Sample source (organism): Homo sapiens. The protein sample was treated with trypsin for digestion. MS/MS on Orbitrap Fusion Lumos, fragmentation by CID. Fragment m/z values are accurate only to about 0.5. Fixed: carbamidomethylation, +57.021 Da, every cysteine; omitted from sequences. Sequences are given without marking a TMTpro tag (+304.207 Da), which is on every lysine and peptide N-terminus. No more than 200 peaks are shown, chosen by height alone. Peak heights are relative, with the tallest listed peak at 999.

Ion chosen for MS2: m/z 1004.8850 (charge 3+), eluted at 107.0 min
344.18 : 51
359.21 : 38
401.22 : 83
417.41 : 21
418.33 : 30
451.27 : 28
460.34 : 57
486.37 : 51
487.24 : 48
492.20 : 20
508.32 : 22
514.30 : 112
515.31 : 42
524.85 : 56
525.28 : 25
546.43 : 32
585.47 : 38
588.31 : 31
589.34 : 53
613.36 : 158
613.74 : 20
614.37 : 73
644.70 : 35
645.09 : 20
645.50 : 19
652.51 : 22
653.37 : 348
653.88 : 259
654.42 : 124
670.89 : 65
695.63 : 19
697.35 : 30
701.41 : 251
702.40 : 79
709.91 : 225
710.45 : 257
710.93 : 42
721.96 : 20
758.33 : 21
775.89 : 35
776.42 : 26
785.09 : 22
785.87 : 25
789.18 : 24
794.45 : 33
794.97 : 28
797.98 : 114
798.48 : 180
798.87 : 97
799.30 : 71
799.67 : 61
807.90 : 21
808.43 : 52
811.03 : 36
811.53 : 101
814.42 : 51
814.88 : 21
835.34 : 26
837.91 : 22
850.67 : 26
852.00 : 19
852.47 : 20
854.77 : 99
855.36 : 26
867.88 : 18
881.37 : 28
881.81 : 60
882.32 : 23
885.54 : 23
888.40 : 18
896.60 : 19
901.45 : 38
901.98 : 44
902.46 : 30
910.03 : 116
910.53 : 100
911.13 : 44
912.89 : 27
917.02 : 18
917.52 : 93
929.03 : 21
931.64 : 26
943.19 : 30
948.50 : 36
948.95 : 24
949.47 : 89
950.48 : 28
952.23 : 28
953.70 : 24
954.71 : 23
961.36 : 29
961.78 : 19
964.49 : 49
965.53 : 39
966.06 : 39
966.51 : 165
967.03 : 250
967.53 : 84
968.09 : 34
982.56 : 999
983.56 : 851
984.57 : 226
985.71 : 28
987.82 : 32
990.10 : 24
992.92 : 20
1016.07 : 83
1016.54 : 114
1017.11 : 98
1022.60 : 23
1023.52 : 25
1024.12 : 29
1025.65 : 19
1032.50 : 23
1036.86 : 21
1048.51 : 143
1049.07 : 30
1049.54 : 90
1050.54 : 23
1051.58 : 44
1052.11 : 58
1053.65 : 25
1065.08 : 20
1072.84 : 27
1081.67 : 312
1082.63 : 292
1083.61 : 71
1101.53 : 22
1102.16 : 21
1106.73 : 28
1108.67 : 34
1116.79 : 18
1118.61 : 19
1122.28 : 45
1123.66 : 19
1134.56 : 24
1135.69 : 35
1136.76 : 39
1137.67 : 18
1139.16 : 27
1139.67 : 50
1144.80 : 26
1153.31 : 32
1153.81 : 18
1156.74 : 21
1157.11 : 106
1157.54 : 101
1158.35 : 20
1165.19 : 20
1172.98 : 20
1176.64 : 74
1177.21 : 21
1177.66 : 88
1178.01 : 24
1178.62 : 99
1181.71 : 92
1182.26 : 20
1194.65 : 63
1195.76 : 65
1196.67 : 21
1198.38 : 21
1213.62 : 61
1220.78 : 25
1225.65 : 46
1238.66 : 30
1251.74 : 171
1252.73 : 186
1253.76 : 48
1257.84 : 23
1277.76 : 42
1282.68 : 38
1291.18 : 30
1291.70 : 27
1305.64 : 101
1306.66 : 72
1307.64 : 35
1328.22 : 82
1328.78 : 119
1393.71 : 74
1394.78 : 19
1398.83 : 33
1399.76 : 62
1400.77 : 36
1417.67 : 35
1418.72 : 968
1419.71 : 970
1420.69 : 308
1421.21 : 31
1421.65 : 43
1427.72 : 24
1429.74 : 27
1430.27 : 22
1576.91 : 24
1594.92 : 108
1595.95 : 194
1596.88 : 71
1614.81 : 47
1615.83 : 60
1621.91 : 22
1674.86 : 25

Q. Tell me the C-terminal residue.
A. R (arginine).

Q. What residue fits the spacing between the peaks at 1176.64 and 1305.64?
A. The match is glutamate (E): gap 129.00, residue mass 129.04.

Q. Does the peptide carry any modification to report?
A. Negative.

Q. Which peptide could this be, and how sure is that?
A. LQCENVQEIPVFGIVPAIIQTPSR
Confidence: confident

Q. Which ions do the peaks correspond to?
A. 982.56 (y9), 1419.71 (b23(2+)), 1418.72 (b9), 653.37 (b8(2+)), 1081.67 (y10), 701.41 (y6), 709.91 (b9(2+)), 1251.74 (y12), 966.51 (b14(2+)), 1048.51 (b6), 910.03 (b13(2+) or y17-18(2+)), 1016.54 (b15(2+)), 797.98 (y15(2+)), 1594.92 (y15), 1157.11 (b18(2+)), 1305.64 (b8), 854.77 (y16(2+)), 949.47 (b5), 1177.66 (y11-17), 1328.22 (b21(2+)), 702.40 (y6 M+1), 1176.64 (b7), 1306.66 (b8 M+1), 1194.65 (y11), 460.34 (y4), 814.42 (y7), 1614.81 (b11), 359.21 (y3), 1398.83 (y13), 546.43 (b2), 588.31 (y5), 418.33 (b1), 950.48 (b5 M+1), 835.34 (b4), 885.54 (y8)